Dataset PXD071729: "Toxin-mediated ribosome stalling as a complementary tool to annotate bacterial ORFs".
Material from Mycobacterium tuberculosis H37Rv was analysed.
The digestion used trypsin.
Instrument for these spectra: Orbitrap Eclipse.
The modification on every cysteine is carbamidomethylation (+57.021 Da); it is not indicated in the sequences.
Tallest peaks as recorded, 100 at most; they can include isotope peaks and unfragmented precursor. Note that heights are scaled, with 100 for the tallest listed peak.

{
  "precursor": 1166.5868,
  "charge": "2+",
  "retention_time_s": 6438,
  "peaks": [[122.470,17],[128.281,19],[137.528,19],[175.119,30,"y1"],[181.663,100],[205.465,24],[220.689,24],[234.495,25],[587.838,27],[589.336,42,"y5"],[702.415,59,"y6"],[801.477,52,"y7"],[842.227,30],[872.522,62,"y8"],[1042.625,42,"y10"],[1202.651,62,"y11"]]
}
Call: IVTGDGSLEEECGLAVLIETAR, 90%
PTMs: only the fixed ones
Formula: C98H166N26O37S
Intensity explained: 55%
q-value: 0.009
Protein match: Uncharacterized glycosyl hydrolase Rv3401 (Rv3401, P9WN13)
Neutral mass: 2331.159 Da